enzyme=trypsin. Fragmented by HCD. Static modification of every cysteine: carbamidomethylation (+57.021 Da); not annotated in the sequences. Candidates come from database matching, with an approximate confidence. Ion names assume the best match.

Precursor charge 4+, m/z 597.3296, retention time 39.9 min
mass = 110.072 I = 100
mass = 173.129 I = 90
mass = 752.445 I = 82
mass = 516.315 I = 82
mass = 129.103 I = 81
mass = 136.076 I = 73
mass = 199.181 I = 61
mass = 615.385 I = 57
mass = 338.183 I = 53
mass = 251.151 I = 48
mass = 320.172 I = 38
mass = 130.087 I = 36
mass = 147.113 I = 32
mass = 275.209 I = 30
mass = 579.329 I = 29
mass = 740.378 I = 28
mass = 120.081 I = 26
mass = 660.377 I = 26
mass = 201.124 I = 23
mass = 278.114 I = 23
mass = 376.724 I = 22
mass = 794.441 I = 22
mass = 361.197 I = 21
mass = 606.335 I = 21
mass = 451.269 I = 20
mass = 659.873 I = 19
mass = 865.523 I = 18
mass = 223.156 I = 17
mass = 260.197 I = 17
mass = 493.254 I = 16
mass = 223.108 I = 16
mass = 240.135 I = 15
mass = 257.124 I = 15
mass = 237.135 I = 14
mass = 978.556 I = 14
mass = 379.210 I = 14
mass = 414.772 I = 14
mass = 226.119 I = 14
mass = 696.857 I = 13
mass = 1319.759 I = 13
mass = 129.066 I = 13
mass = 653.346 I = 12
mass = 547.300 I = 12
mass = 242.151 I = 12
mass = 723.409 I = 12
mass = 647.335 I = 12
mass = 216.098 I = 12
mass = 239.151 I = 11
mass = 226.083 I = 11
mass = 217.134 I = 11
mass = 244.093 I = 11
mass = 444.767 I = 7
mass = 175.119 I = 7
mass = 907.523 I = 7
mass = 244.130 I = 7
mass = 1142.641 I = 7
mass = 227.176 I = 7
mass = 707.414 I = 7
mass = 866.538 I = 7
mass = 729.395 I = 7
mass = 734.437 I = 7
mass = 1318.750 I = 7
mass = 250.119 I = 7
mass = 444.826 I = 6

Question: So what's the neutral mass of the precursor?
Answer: Take the m/z, subtract 1.00728, multiply what remains by 4, and you get 2385.289 Da.

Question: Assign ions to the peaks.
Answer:
y1 +K	147.11
y2 +L	260.20
y5 +GAQ	516.32
y6 +V	615.39
y7 +H	752.45
y7(2+)	376.72
y8 +I	865.52
y10 +NY	1142.64
y11(2+) +Y	653.35
y12(2+) +S	696.86
y13(2+) +S	740.38
y19(3+)	729.40
y19(4+)	547.30
b2 +SL	201.12
b3 +H	338.18
b4 +L	451.27
b5 +Q	579.33
b6 +K	707.41
b7 +S	794.44
b8 +L	907.52
y1-H2O	129.10
y1-NH3	130.09
b3-H2O	320.17
b4-H2O(2+)	217.13
a2	173.13
internal GA	129.07
internal LH-CO	223.16
internal HV	237.14
internal LQ	242.15
internal YN-CO	250.12
internal LH	251.15
internal GAQ	257.12
internal YN	278.11
internal HLQ	379.21
Imm-H	110.07
Imm-Y	136.08

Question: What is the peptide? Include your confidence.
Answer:
  SLHLQKSLSSYNYIHVGAQLK (prob. 0.99)